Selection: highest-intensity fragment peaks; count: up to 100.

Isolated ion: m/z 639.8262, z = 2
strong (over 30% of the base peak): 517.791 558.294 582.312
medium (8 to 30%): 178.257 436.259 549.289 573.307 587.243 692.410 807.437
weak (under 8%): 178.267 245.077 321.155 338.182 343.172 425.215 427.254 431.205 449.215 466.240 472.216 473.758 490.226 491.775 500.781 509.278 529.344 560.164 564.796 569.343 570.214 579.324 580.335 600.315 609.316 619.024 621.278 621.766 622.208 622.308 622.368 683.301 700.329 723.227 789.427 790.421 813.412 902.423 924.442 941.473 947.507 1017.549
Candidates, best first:
* DEARDLIQRY (very strong, 99%)
Monoisotopic mass: 1277.6364 Da
Precursor error: +1.1 ppm
Share of listed intensity explained: 72%
Bonds covered: 8 of 9
Source protein: Pre-mRNA-processing-splicing factor 8 (PRPF8, Q6P2Q9)
Position in protein: 1104-1113
Protein's organism: Homo sapiens
Precursor neutral mass: 1277.638 Da
Residues whose order the peaks leave open: A3-R4
Interpreted peaks: {"b2": 245.08, "y2-NH3": 321.16, "y2": 338.18, "internal-ARD": 343.17, "y3-NH3": 449.22, "y3": 466.24, "b4": 472.22, "y7-NH3++": 473.76, "y8-NH3++": 509.28, "y8++": 517.79, "b9++": 549.29, "b5-NH3": 570.21, "y9-H2O++": 573.31, "y4": 579.32, "y9++": 582.31, "b5": 587.24, "b6-NH3": 683.30, "y5": 692.41, "b6": 700.33, "y6-H2O": 789.43, "y6": 807.44, "b7": 813.41, "b8-NH3": 924.44, "b8": 941.47, "y8-NH3": 1017.55}

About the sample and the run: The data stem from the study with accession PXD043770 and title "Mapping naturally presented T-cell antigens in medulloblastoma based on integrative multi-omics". Sample source (organism): Homo sapiens. Sample conditions: material: brain tumor tissue; clinical group: medulloblastoma; extract: HLA class I immunoprecipitation (W6/32). The spectra come from peptides that were not subjected to protease digestion. Note that the data were acquired on Orbitrap Fusion Lumos with CID fragmentation.